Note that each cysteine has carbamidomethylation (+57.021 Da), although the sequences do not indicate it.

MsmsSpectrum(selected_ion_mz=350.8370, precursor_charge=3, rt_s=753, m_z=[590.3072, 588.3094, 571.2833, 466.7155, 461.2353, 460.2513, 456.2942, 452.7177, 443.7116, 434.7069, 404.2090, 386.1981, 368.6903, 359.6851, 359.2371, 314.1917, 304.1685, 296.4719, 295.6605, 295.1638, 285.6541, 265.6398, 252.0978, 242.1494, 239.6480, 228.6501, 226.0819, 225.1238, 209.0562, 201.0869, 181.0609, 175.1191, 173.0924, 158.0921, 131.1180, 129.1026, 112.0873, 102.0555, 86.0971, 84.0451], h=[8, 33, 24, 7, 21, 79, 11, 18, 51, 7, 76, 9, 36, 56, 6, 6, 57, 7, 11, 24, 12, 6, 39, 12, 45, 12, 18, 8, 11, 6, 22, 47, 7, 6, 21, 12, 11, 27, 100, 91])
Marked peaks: 175.1191 is y_1 +R; 239.6480 is y_3^2+ +FR; 304.1685 is y_4^2+ +E; 368.6903 is y_5^2+ +E; 404.2090 is y_6^2+ +A; 461.2353 is y_7^2+ +N; 158.0921 is y_1-17; 314.1917 is y_2-17; 590.3072 is y_4-17; 295.1638 is y_4-18^2+; 359.6851 is y_5-18^2+; 452.7177 is y_7-17^2+; 226.0819 is b_2-18; 102.0555 is a_1; 173.0924 is internal AE-28; 201.0869 is internal AE; 84.0451 is imm E-18; 112.0873 is imm R-17
Peptide candidates:
- ENAEEFRR (prob. 99%)
Mods: none | Chemical formula: C43H67N15O16 | Calculated mass: 1049.4890 Da | Error: +0.1 ppm | Matched intensity: 53% | Protein match: Uncharacterized protein (FRAAL2211, Q0RNM6) | Residues: 179-186 | Species: Frankia alni | Observed mass: 1049.489 Da | Stretches of unproven order: F6-R7

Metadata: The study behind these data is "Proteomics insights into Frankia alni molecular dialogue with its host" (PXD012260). Taxonomy: Frankia alni ACN14a. The proteins underwent trypsin digestion. Mass spectrometer: Q Exactive.